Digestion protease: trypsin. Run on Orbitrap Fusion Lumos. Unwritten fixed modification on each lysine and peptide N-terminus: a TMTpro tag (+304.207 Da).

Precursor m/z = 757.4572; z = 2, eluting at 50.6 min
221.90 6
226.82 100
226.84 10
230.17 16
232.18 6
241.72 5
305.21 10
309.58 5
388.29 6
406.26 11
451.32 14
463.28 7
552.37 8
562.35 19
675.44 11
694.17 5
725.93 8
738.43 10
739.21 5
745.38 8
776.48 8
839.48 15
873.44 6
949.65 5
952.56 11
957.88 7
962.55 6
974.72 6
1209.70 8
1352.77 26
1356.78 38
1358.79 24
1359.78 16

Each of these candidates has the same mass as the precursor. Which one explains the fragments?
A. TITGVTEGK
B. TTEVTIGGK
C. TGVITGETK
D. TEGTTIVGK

Answer: C (TGVITGETK). b and y ions with a match: 4 for A, 2 for B, 11 for C and 2 for D.

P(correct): 0.99
Peak assignments: {"b3": 562.35, "y5": 839.48, "y1": 451.32, "y6": 952.56, "b1": 406.26, "b4": 675.44, "y4": 738.43, "whole tag": 305.21, "b5": 776.48, "y2": 552.37, "b2": 463.28, "b7": 962.55}